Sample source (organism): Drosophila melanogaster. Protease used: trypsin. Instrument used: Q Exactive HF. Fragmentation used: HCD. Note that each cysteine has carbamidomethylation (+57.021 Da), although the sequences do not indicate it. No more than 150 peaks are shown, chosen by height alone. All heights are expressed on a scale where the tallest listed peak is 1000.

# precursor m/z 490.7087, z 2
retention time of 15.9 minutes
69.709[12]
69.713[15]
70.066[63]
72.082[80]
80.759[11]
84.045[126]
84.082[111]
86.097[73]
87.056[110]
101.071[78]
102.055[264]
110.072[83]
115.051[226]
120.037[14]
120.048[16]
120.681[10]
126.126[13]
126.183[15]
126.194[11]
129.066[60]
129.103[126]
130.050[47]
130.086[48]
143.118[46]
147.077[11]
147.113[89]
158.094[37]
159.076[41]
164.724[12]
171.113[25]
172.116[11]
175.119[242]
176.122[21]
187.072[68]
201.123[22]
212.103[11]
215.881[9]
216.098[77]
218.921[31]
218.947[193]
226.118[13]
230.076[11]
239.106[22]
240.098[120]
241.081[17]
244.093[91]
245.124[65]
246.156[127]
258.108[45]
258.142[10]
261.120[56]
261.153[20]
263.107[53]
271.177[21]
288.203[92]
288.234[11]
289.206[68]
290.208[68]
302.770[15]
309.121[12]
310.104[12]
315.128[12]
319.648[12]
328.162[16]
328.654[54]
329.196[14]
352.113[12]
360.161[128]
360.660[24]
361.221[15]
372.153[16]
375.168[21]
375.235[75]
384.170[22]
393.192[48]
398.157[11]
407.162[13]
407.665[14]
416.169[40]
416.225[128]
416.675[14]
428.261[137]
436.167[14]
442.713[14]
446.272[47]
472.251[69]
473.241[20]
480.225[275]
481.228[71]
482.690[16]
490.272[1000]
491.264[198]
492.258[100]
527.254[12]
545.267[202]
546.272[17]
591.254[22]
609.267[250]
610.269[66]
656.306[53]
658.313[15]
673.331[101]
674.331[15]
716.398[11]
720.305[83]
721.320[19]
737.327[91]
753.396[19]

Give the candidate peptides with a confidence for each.
GGEQESM[+15.9949]AR
Confidence: 99%

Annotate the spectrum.
84.045 is Imm-E-H2O, 87.056 is a2, 101.071 is Imm-Q, 102.055 is Imm-E, 115.051 is b2, 158.094 is y1-NH3, 175.119 is y1, 176.122 is y1 13C, 216.098 is a3, 244.093 is b3, 246.156 is y2, 315.128 is internal GEQ, 329.196 is y3-CH4SO, 360.161 is y6-H2O++, 360.660 is y6-H2O++ 13C, 372.153 is b4, 393.192 is y3, 416.225 is y4-CH4SO, 480.225 is y4, 481.228 is y4 13C, 545.267 is y5-CH4SO, 546.272 is y5-CH4SO 13C, 591.254 is y5-H2O, 609.267 is y5, 610.269 is y5 13C, 673.331 is y6-CH4SO, 674.331 is y6-CH4SO 13C, 720.305 is y6-NH3, 737.327 is y6

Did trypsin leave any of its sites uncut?
Missed sites: 0.

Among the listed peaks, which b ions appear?
b2, b3 and b4.